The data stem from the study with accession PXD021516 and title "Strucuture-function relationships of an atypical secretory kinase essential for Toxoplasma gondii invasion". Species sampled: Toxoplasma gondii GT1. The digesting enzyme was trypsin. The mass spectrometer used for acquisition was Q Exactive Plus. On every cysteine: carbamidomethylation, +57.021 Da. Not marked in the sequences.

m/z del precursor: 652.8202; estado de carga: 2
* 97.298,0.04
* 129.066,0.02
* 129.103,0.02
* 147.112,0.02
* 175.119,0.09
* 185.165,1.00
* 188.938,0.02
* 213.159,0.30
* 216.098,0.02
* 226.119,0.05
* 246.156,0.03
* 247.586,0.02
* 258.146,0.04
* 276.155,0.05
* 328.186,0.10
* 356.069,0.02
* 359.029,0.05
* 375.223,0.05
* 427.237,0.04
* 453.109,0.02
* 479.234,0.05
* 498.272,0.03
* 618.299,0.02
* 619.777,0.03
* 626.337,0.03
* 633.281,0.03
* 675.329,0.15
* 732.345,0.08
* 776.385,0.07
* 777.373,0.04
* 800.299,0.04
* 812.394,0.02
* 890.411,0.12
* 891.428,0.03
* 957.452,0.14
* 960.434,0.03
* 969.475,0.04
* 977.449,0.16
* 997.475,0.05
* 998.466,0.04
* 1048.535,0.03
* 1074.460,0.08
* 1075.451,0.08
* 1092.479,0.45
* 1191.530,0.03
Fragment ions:
* 147.112 = y1
* 276.155 = y2
* 375.223 = y3
* 675.329 = y6
* 977.449 = y9
* 1092.479 = y10
* 213.159 = b2
* 328.186 = b3
* 129.103 = y1-18
* 258.146 = y2-18
* 1074.460 = y10-18
* 1075.451 = y10-17
* 185.165 = a2
* 216.098 = NT internal
ID: LVDSNTGNEVEK, probability 99%
PTMs: none
Chemical formula: C53H89N15O23
Cleavages seen: 6 of 11
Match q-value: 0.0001
Measured neutral mass: 1303.626 Da
Order not shown by the fragments: L1-V2, S4-T6, G7-E9